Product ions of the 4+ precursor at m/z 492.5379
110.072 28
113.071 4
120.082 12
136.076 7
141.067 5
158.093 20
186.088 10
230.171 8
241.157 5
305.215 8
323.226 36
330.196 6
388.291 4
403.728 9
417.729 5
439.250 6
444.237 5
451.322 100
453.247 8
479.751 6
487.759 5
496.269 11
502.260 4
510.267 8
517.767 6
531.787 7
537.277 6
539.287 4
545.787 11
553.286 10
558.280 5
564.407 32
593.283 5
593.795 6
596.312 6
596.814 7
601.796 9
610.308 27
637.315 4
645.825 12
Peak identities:
| m/z | ion |
|---|---|
| 451.322 | y1+ +K(tmtpro) |
| 564.407 | y2+ +L |
| 510.267 | b7++ |
| 545.787 | b8++ +A |
| 610.308 | b9++ +E |
| 645.825 | b10++ +A |
| 537.277 | b8-NH3++ |
| 601.796 | b9-NH3++ |
| 637.315 | b10-NH3++ |
| 110.072 | immonium H |
| 120.082 | immonium F |
| 305.215 | whole tag |
Match: (tmtpro)-NAFGSTHAEALLK(tmtpro)
Conf.: 99%
Alternatives: none
PTMs: a TMTpro tag on the N-terminus and a TMTpro tag on K13 | Error: +4.7 ppm | Bonds covered: 6 of 12 | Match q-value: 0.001 | Source protein: Neurobeachin (Nbea, Q9EPN1) | Protein positions: 2074-2086 | Species: Mus musculus | Precursor neutral mass: 1966.122 Da | Residues whose order the peaks leave open: N1-H7

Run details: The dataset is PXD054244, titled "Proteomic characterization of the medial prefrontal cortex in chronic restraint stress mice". Species of origin: Mus musculus. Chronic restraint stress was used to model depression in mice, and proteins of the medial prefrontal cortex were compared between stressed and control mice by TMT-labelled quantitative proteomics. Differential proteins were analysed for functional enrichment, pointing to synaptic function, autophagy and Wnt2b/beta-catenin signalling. Conditions of this sample: material: medial prefrontal cortex. Protein digestion was performed with trypsin. MS/MS acquired on Orbitrap Fusion Lumos.